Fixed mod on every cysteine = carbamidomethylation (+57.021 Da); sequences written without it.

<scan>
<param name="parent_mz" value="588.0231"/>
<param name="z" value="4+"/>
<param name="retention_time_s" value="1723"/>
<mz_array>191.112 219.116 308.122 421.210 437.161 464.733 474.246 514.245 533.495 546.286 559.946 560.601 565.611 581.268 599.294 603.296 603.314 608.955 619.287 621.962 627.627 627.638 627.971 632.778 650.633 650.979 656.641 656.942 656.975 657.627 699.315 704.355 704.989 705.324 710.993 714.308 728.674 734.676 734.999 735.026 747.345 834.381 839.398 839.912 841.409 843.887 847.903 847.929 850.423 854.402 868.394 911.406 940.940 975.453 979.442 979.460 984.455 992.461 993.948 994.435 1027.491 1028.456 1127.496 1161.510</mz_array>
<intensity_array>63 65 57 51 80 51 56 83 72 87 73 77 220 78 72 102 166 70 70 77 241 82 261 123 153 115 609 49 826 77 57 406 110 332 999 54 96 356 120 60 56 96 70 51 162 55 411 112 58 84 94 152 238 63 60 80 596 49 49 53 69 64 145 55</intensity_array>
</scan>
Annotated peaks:
219.116  b2
308.122  YSG internal
421.210  y8^2+
514.245  y10^2+
533.495  y20^4+
546.286  y5
565.611  y16^3+
599.294  y12^2+
603.314  y6
627.627  y18^3+
656.641  y19^3+
656.975  y19^3+ 13C
704.355  y7
710.993  y20^3+
734.676  y21^3+
734.999  b21^3+
839.398  y16-NH3^2+
841.409  y8
847.903  y16^2+
940.940  y18^2+
975.453  y19-H2O^2+
984.455  y19^2+
1027.491  y10
Best candidate: FAYSGEPDREGIGEHTGVQGDK (99%)
Chemical formula: C100H149N29O37
Theoretical neutral mass: 2348.0669 Da
Bonds covered: 12 of 21
Organism: Candidatus Lokiarchaeum
Observed mass: 2348.063 Da

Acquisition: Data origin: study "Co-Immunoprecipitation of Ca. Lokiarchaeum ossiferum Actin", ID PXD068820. The sample material stems from Candidatus Lokiarchaeum ossiferum. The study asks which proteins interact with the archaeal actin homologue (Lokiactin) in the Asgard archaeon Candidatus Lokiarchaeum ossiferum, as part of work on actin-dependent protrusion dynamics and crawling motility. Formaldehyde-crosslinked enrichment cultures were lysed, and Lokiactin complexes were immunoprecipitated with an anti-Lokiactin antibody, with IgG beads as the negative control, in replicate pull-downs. Sample conditions: material: formaldehyde-crosslinked cell lysate; treatment: anti-Lokiactin antibody pull-down; extract: immunoprecipitation, on-bead digest. The protease here was trypsin. Recorded on timsTOF HT.